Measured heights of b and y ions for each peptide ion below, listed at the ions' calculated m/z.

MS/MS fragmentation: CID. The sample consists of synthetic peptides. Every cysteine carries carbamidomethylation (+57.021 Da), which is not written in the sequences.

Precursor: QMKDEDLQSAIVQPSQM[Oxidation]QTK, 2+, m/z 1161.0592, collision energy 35
(835.3978, 100.0) <y7>
(1062.5248, 45.0) <y9>
(1097.0299, 28.0) <y19²⁺>
(963.4564, 26.0) <y8>
(1574.8207, 23.0) <y14>
(1175.6089, 20.0) <y10>
(1486.7206, 18.0) <b13>
(1358.6620, 17.0) <b12>
(1333.6780, 14.0) <y12>
(1246.6460, 12.0) <y11>
(1259.5936, 12.0) <b11>
(1031.5096, 10.0) <y18²⁺>
(1088.0065, 7.0) <b19²⁺>
(747.2978, 5.0) <b6>
(860.3818, 5.0) <b7>
(988.4404, 5.0) <b8>
(1146.5095, 4.0) <b10>
(1461.7366, 4.0) <y13>
(1689.8477, 4.0) <y15>
(1818.8903, 4.0) <y16>
(738.3451, 3.0) <y6>
(845.4274, 3.0) <y15²⁺>
(899.9356, 3.0) <b16²⁺>
(731.3719, 2.0) <y13²⁺>
(743.8640, 2.0) <b13²⁺>
(787.9140, 2.0) <y14²⁺>
(973.4533, 2.0) <b17²⁺>
(1075.4724, 2.0) <b9>
(1945.8994, 2.0) <b17>
(523.2545, 1.0) <y4>
(623.8267, 1.0) <y11²⁺>
(630.3005, 1.0) <b11²⁺>
(632.2708, 1.0) <b5>
(1037.4827, 1.0) <b18²⁺>
(1670.8054, 1.0) <b15>

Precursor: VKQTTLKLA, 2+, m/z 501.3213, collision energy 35
(456.7975, 100.0) <b8²⁺>
(774.4720, 46.0) <y7>
(387.7396, 43.0) <y7²⁺>
(457.2769, 35.0) <b4>
(451.7871, 26.0) <y8²⁺>
(646.4134, 25.0) <y6>
(799.5036, 25.0) <b7>
(228.1707, 22.0) <b2>
(444.3181, 18.0) <y4>
(356.2292, 16.0) <b3>
(671.4086, 16.0) <b6>
(203.1390, 13.0) <y2>
(331.2340, 11.0) <y3>
(400.2554, 7.0) <b7²⁺>
(545.3657, 7.0) <y5>
(558.3246, 4.0) <b5>
(229.1421, 2.0) <b4²⁺>
(912.5877, 1.0) <b8>

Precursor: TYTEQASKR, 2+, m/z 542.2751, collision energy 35
(819.4319, 100.0) <y7>
(410.2196, 92.0) <y7²⁺>
(589.3416, 39.0) <y5>
(718.3842, 29.0) <y6>
(461.2831, 25.0) <y4>
(491.7513, 23.0) <y8²⁺>
(265.1183, 17.0) <b2>
(390.2459, 17.0) <y3>
(175.1190, 13.0) <y1>
(909.4312, 8.0) <b8>
(359.6957, 7.0) <y6²⁺>
(231.1452, 6.0) <y4²⁺>
(366.1660, 5.0) <b3>
(303.2139, 4.0) <y2>
(623.2672, 4.0) <b5>
(781.3363, 3.0) <b7>
(495.2086, 2.0) <b4>
(694.3043, 2.0) <b6>

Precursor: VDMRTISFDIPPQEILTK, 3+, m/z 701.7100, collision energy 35
(463.2713, 100.0) <y8²⁺>
(925.5353, 78.0) <y8>
(1178.5874, 37.0) <b10>
(589.7974, 21.0) <b10²⁺>
(1065.5034, 16.0) <b9>
(533.2553, 13.0) <b9²⁺>
(828.4825, 13.0) <y7>
(638.3237, 8.0) <b11²⁺>
(519.8134, 6.0) <y9²⁺>
(414.7449, 5.0) <y7²⁺>
(716.3760, 3.0) <b6>
(871.9427, 3.0) <b15²⁺>
(928.4847, 3.0) <b16²⁺>
(358.6916, 2.0) <b6²⁺>
(731.4298, 2.0) <y6>
(801.4429, 2.0) <y14²⁺>
(803.4080, 2.0) <b7>
(950.4764, 2.0) <b8>
(979.0086, 2.0) <b17²⁺>
(1038.6194, 2.0) <y9>
(361.2445, 1.0) <y3>
(474.3286, 1.0) <y4>
(603.3712, 1.0) <y5>
(650.8610, 1.0) <y11²⁺>
(686.8501, 1.0) <b12²⁺>

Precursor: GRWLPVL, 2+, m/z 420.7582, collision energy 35
(709.4144, 100.0) <b6>
(355.2108, 58.0) <b6²⁺>
(513.2932, 58.0) <b4>
(328.2231, 53.0) <y3>
(132.1019, 20.0) <y1>
(305.6766, 10.0) <b5²⁺>
(400.2092, 4.0) <b3>
(392.2474, 3.0) <y6²⁺>
(610.3460, 2.0) <b5>

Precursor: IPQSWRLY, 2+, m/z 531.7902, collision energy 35
(475.2481, 100.0) <y7²⁺>
(724.3777, 10.0) <y5>
(852.4363, 10.0) <y6>
(441.2532, 4.0) <b7²⁺>
(384.7112, 3.0) <b6²⁺>
(426.2347, 3.0) <b4>
(451.2664, 3.0) <y3>
(637.3456, 3.0) <y4>
(949.4890, 3.0) <y7>
(211.1441, 2.0) <b2>
(182.0812, 1.0) <y1>
(295.1652, 1.0) <y2>

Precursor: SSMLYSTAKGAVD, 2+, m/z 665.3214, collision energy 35
(598.8026, 100.0) <b12²⁺>
(1097.5295, 75.0) <b11>
(748.3835, 46.0) <y8>
(911.4469, 38.0) <y9>
(549.2684, 23.0) <b11²⁺>
(582.2592, 20.0) <b5>
(489.2667, 18.0) <y5>
(560.3038, 17.0) <y6>
(233.1132, 14.0) <y2>
(419.1959, 13.0) <b4>
(969.4710, 12.0) <b9>
(578.2894, 9.0) <y11²⁺>
(841.3760, 9.0) <b8>
(1024.5310, 6.0) <y10>
(361.1718, 5.0) <y4>
(621.8054, 5.0) <y12²⁺>
(306.1118, 4.0) <b3>
(770.3389, 4.0) <b7>
(1196.5980, 4.0) <b12>
(1026.4924, 3.0) <b10>
(512.7691, 2.0) <y10²⁺>
(1155.5714, 2.0) <y11>

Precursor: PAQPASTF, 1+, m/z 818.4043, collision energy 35
(522.2559, 100.0) <y5>
(653.3253, 17.0) <b7>
(552.2776, 15.0) <b6>
(297.1557, 13.0) <b3>
(650.3144, 12.0) <y6>
(465.2456, 11.0) <b5>
(354.1660, 3.0) <y3>

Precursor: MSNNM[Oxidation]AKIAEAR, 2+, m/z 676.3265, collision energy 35
(559.3198, 100.0) <y5>
(1106.4969, 100.0) <b10>
(246.1561, 90.0) <y2>
(446.2358, 70.0) <y4>
(610.8062, 60.0) <y11²⁺>
(567.2902, 40.0) <y10²⁺>
(758.4519, 40.0) <y7>
(510.2688, 30.0) <y9²⁺>
(906.4172, 30.0) <b8>
(375.1987, 20.0) <y3>
(447.1656, 20.0) <b4>
(553.7521, 20.0) <b10²⁺>
(594.2010, 20.0) <b5>
(687.4148, 20.0) <y6>
(793.3331, 10.0) <b7>
(977.4543, 10.0) <b9>

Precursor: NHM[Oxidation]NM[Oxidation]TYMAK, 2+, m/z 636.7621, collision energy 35
(1021.4152, 100.0) <y8>
(579.7407, 93.3) <y9²⁺>
(252.1091, 53.3) <b2>
(874.3798, 46.7) <y7>
(613.3014, 33.3) <y5>
(1126.4115, 26.7) <b9>
(349.1904, 20.0) <y3>
(924.3339, 20.0) <b7>
(462.6706, 13.3) <b7²⁺>
(512.2537, 13.3) <y4>
(563.7094, 13.3) <b9²⁺>
(1055.3744, 13.3) <b8>
(218.1499, 6.7) <y2>
(513.1874, 6.7) <b4>
(760.3368, 6.7) <y6>
(761.2705, 6.7) <b6>

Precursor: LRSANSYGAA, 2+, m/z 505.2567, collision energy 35
(460.7329, 100.0) <b9²⁺>
(792.3999, 26.2) <b7>
(849.4213, 17.9) <b8>
(629.3365, 9.5) <b6>
(381.1768, 7.1) <y4>
(542.3045, 7.1) <b5>
(218.1135, 6.0) <y3>
(270.1924, 4.8) <b2>
(425.2143, 4.8) <b8²⁺>
(740.3210, 4.8) <y8>
(920.4584, 4.8) <b9>
(468.2089, 3.6) <y5>
(161.0921, 2.4) <y2>
(428.2616, 2.4) <b4>
(582.2518, 1.2) <y6>

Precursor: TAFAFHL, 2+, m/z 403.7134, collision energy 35
(634.3348, 100.0) <y5>
(173.0921, 37.0) <b2>
(487.2664, 14.0) <y4>
(317.6710, 11.0) <y5²⁺>
(320.1605, 8.0) <b3>
(416.2292, 6.0) <y3>
(269.1608, 5.0) <y2>
(391.1976, 5.0) <b4>
(338.1661, 2.0) <b6²⁺>
(705.3719, 1.0) <y6>